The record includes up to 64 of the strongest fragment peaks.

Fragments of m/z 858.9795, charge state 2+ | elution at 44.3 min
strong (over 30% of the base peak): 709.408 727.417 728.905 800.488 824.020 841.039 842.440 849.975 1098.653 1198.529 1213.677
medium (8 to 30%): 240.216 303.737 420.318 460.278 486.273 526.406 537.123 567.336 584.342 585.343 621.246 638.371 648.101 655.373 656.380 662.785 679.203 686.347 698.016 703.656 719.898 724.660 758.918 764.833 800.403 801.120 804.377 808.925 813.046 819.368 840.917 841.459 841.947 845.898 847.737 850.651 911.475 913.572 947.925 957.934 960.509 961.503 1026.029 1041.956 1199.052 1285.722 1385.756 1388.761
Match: FIATADGQINLLEIAK
How sure: high
PTMs: none | Formula: C78H129N19O24 | Calculated monoisotopic mass: 1715.9458 Da | Mass error: -0.8 ppm | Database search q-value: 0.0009 | Neutral mass: 1715.944 Da
Labelled peaks: y4 at 460.28, y7 +NLL at 800.49, y8 +I at 913.57, y10 +GQ at 1098.65, y11 +D at 1213.68, y13 +TA at 1385.76, y14^2 +A at 728.91, y14-18^2 at 719.90, b5-18 at 486.27, prec-18^2 at 849.98

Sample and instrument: The sample was taken from Staphylococcus aureus. Sample conditions: strain: USA300 JE2; material: cells; medium: tryptic soy agar with 100 mM MgCl2; time: 24 h growth; extract: streptavidin enrichment of probe-labelled proteins. The peptides come from proteins digested with trypsin. Tandem mass spectra were obtained on LTQ Orbitrap by means of CID fragmentation.